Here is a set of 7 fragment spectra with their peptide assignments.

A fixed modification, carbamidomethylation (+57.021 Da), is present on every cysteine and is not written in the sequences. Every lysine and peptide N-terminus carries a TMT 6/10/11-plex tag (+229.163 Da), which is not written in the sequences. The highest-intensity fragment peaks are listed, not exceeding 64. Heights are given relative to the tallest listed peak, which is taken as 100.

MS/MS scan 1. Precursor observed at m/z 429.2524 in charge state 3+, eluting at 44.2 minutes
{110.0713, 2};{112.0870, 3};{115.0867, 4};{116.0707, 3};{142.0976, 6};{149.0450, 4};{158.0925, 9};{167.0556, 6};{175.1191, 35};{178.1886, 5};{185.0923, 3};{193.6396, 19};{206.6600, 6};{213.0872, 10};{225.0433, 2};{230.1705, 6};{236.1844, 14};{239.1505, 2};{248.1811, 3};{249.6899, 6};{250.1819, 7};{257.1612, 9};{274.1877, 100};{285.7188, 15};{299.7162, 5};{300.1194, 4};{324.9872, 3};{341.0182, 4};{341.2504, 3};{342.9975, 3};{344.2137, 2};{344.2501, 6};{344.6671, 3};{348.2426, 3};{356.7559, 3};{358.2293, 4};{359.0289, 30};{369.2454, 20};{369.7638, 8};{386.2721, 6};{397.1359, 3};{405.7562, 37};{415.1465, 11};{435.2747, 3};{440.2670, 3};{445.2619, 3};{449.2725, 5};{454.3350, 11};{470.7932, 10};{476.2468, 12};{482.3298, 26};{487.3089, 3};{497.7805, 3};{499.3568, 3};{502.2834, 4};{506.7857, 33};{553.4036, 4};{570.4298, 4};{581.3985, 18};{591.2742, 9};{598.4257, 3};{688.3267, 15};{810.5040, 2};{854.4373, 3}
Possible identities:
  RLVPDSDVR | 99%
Monoisotopic mass: 1284.7353 Da | Precursor error: +0.1 ppm | Matched intensity: 66% | Taxon: Homo sapiens
Assignments: 274.1877 y2, 405.7562 b5++, 175.1191 y1, 506.7857 b7++, 482.3298 b2-NH3, 193.6396 b1++, 581.3985 b3-NH3, 688.3267 y6, 476.2468 y4, 415.1465 internal PDSD, 213.0872 internal PD, 591.2742 y5, 257.1612 y2-NH3, 158.0925 y1-NH3, 250.1819 b2++, 386.2721 b1, 230.1705 tag ion, 299.7162 b3++, 449.2725 b6++, 570.4298 a3, 300.1194 internal PDS, 112.0870 immonium R-NH3, 440.2670 b6-H2O++, 598.4257 b3, 185.0923 internal PD-CO, 499.3568 b2, 344.6671 y6++, 348.2426 b4++, 497.7805 b7-H2O++, 810.5040 b5

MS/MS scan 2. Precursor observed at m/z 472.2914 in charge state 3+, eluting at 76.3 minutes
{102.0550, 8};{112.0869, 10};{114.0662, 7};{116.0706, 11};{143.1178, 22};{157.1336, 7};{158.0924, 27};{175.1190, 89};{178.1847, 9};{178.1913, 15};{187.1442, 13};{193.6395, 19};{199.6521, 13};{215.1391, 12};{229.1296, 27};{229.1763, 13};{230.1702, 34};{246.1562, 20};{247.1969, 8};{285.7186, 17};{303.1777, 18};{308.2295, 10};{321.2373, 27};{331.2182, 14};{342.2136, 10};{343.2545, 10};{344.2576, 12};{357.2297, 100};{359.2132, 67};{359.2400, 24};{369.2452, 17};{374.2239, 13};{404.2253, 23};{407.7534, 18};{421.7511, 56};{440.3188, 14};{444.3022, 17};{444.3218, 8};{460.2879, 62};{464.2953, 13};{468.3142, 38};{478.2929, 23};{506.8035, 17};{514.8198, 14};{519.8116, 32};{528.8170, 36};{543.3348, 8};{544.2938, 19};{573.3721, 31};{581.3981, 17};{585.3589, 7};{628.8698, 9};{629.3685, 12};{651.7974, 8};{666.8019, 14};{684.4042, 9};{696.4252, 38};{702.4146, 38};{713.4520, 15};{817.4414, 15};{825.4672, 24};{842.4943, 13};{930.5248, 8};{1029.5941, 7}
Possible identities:
  RVLDELTLAR | 99%
Monoisotopic mass: 1413.8507 Da | Precursor error: +1.2 ppm | Matched intensity: 63%
Assignments: 357.2297 b4++, 175.1190 y1, 460.2879 y4, 421.7511 b5++, 696.4252 b4-NH3, 702.4146 y6, 468.3142 b2-NH3, 528.8170 b7++, 230.1702 tag ion, 519.8116 b7-H2O++, 573.3721 y5, 158.0924 y1-NH3, 229.1296 y2-NH3, 359.2400 y3, 825.4672 b5-NH3, 478.2929 b6++, 246.1562 y2, 193.6395 b1++, 581.3981 b3-NH3, 817.4414 y7, 713.4520 b4, 842.4943 b5, 187.1442 internal LT-CO, 215.1391 internal LT, 112.0869 immonium R-NH3, 342.2136 y3-NH3, 684.4042 y6-H2O, 102.0550 immonium E, 930.5248 y8, 585.3589 b8++, 1029.5941 y9

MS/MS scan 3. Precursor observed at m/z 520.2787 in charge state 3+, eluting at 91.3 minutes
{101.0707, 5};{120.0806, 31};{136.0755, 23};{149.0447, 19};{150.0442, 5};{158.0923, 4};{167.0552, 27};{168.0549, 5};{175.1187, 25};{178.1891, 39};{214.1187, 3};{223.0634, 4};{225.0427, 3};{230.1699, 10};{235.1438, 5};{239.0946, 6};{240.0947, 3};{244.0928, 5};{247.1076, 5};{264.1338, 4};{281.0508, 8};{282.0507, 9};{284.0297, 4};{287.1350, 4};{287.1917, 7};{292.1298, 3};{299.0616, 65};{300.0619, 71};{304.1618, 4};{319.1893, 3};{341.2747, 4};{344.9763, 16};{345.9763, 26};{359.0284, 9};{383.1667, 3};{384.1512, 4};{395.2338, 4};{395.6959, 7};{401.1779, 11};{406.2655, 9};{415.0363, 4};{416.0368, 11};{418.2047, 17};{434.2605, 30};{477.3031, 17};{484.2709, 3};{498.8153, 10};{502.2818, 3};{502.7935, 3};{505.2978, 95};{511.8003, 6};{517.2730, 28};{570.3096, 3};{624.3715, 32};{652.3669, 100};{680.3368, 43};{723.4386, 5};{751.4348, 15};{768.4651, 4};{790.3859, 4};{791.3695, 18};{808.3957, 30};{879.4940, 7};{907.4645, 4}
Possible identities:
  GFAFVQYVNER | 99%
Monoisotopic mass: 1557.8143 Da | Precursor error: +0.0 ppm | Matched intensity: 60% | Taxon: Homo sapiens
Assignments: 652.3669 b4, 505.2978 b3, 680.3368 y5, 624.3715 a4, 120.0806 immonium F, 434.2605 b2, 808.3957 y6, 517.2730 y4, 175.1187 y1, 136.0755 immonium Y, 791.3695 y6-NH3, 418.2047 y3, 477.3031 a3, 751.4348 b5, 401.1779 y3-NH3, 230.1699 tag ion, 406.2655 a2, 287.1917 b1, 879.4940 b6, 395.6959 y6-H2O++, 244.0928 internal NE, 723.4386 a5, 101.0707 immonium Q, 158.0923 y1-NH3, 790.3859 y6-H2O, 907.4645 y7, 264.1338 internal QY-CO, 304.1618 y2, 287.1350 y2-NH3, 292.1298 internal QY, 214.1187 internal VN

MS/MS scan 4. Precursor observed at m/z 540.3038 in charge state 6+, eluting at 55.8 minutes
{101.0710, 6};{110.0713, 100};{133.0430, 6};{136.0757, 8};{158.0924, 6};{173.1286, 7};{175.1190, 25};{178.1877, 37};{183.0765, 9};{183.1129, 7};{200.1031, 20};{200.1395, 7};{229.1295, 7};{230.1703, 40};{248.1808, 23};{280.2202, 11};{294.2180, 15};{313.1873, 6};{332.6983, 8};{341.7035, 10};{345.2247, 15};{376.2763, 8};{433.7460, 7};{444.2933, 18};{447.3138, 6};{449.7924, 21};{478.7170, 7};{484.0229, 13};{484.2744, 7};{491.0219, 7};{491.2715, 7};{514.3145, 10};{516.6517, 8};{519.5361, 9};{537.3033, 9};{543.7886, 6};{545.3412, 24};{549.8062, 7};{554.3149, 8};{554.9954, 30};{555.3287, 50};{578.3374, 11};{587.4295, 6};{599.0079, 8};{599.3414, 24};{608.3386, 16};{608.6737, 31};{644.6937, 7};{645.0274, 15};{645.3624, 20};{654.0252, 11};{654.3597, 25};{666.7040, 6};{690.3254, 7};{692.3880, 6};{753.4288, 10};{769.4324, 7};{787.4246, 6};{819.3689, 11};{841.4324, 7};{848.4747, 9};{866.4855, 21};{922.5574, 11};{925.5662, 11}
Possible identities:
  KPVDEYKDCHLAQVPSHTVVAR | 99%
Monoisotopic mass: 3235.7744 Da | Precursor error: +1.5 ppm | Matched intensity: 62% | Taxon: Homo sapiens
Assignments: 110.0713 immonium H, 555.3287 b8+++ isotope, 230.1703 tag ion, 608.6737 b9+++ isotope, 554.9954 b8+++, 654.3597 b10+++ isotope, 175.1190 y1, 545.3412 y5, 449.7924 b4++, 866.4855 y8, 200.1031 internal AQ, 444.2933 y4, 608.3386 b9+++, 294.2180 b1++, 345.2247 y3, 654.0252 b10+++, 341.7035 y6++, 514.3145 b5++, 848.4747 y8-H2O, 537.3033 parent-H2O^6, 136.0757 immonium Y, 516.6517 b7+++, 332.6983 y6-H2O++, 769.4324 y7, 229.1295 y2-NH3, 433.7460 y8++, 587.4295 b1, 101.0710 immonium Q, 158.0924 y1-NH3, 313.1873 internal LAQ, 133.0430 immonium C(cam)

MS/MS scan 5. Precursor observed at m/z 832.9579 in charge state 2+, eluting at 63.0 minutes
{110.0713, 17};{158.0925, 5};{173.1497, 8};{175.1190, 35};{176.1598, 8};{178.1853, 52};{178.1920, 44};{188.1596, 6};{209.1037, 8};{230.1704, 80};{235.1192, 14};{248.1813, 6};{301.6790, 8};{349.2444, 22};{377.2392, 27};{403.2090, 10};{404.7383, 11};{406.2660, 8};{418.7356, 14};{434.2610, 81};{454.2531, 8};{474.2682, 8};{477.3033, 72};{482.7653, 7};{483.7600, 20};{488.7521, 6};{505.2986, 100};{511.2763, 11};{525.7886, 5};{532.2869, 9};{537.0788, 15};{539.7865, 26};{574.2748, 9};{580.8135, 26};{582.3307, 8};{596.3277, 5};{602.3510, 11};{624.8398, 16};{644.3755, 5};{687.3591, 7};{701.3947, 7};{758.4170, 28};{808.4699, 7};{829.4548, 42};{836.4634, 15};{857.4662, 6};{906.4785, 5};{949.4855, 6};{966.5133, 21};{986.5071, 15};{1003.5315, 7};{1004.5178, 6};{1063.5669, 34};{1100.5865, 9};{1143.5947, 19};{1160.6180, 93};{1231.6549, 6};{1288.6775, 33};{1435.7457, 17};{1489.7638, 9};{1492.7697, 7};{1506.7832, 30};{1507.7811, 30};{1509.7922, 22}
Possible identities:
  FGAPPHAGGGIGLER | 99%
Monoisotopic mass: 1663.8997 Da | Precursor error: +0.9 ppm | Matched intensity: 72% | Taxon: Homo sapiens
Assignments: 505.2986 b3, 1160.6180 y12, 434.2610 b2, 230.1704 tag ion, 477.3033 a3, 829.4548 y9, 175.1190 y1, 1063.5669 y11, 1288.6775 y14, 758.4170 y8, 377.2392 b1, 539.7865 b10++, 580.8135 y12++, 349.2444 a1, 966.5133 y10, 483.7600 y10++, 1143.5947 y12-NH3, 110.0713 immonium H, 624.8398 b12++, 836.4634 b6, 235.1192 internal PH, 602.3510 b4, 511.2763 b9++, 403.2090 internal APPH, 532.2869 y11++, 474.2682 y4, 209.1037 internal HA, 406.2660 a2, 454.2531 b7++, 701.3947 y7, 482.7653 b8++, 808.4699 a6, 1003.5315 b9-H2O, 949.4855 y10-NH3, 1231.6549 y13, 596.3277 b11++, 644.3755 y6, 158.0925 y1-NH3

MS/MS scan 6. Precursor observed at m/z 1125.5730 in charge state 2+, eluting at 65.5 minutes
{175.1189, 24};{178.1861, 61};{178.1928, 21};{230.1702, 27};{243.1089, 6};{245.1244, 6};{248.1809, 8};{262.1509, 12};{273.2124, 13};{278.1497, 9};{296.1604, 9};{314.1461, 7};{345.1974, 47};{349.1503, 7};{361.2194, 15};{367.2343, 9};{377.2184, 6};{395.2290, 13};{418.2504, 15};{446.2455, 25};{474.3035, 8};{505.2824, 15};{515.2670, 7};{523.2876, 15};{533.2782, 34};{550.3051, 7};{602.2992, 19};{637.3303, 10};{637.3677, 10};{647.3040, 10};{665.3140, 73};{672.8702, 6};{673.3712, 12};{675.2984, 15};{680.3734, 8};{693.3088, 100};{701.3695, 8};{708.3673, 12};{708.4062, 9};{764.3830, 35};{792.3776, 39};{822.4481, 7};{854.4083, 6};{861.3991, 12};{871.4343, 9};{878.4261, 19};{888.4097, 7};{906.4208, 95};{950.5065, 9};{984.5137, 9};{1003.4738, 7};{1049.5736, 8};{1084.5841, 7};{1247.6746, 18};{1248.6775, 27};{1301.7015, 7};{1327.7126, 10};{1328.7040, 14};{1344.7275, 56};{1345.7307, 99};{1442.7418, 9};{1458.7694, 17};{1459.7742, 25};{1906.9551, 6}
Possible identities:
  DTSCVNPPTVQNAYIVSR | 99%
Monoisotopic mass: 2249.1313 Da | Precursor error: +0.1 ppm | Matched intensity: 71% | Taxon: Homo sapiens
Assignments: 693.3088 b4, 906.4208 b6, 665.3140 a4, 1344.7275 y12, 345.1974 b1, 792.3776 b5, 764.3830 a5, 533.2782 b3, 1248.6775 y11 isotope, 230.1702 tag ion, 446.2455 b2, 1459.7742 y13 isotope, 175.1189 y1, 878.4261 a6, 1247.6746 y11, 1458.7694 y13, 523.2876 internal PPTVQ, 418.2504 a2, 505.2824 a3, 675.2984 b4-H2O, 361.2194 y3, 395.2290 internal PPTV, 262.1509 y2, 1327.7126 y12-NH3, 637.3677 y5, 637.3303 internal PPTVQN, 708.4062 y6, 950.5065 y8, 278.1497 internal PPT-H2O, 296.1604 internal PPT, 1049.5736 y9, 474.3035 y4, 515.2670 b3-H2O, 822.4481 y7, 314.1461 internal QNA, 888.4097 b6-H2O, 349.1503 internal NAY, 1003.4738 b7, 243.1089 internal QN, 245.1244 y2-NH3, 672.8702 y12++

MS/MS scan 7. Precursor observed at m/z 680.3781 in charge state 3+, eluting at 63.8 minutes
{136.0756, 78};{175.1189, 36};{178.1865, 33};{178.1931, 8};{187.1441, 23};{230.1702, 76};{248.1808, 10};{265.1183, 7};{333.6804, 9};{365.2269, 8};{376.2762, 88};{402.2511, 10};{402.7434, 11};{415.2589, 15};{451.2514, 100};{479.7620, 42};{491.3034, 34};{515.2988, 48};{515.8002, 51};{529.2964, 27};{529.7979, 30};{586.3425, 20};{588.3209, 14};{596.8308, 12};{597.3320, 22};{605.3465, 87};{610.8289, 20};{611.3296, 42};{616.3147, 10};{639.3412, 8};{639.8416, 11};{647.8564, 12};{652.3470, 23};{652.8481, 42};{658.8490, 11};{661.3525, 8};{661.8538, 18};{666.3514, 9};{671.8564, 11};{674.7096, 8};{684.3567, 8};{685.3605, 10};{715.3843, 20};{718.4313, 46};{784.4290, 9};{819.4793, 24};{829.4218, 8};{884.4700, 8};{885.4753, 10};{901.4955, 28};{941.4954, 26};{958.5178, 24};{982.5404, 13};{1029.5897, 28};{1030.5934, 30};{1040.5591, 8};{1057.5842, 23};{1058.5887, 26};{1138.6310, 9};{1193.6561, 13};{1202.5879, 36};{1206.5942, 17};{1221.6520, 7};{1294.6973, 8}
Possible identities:
  LRTEGDGVYTLNDK | 99%
Monoisotopic mass: 2038.1101 Da | Precursor error: +1.2 ppm | Matched intensity: 60%
Assignments: 451.2514 b6++, 376.2762 y1, 605.3465 y3, 136.0756 immonium Y, 230.1702 tag ion, 718.4313 y4, 479.7620 b7++, 491.3034 y2, 1030.5934 a8 isotope, 529.7979 b8++ isotope, 901.4955 b6, 1029.5897 a8, 529.2964 b8++, 941.4954 b7-NH3, 1058.5887 b8 isotope, 958.5178 b7, 819.4793 y5, 652.3470 b10-H2O++, 1057.5842 b8, 610.8289 b9++, 588.3209 y3-NH3, 982.5404 y6, 1138.6310 y8, 1040.5591 b8-NH3, 674.7096 parent-NH3+++, 661.3525 b10++, 365.2269 b4++, 884.4700 b6-NH3, 265.1183 internal YT

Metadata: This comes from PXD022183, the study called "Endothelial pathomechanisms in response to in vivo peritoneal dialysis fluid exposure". The material is from Homo sapiens. The peptides come from proteins digested with trypsin. Data were collected with HCD fragmentation on Q Exactive.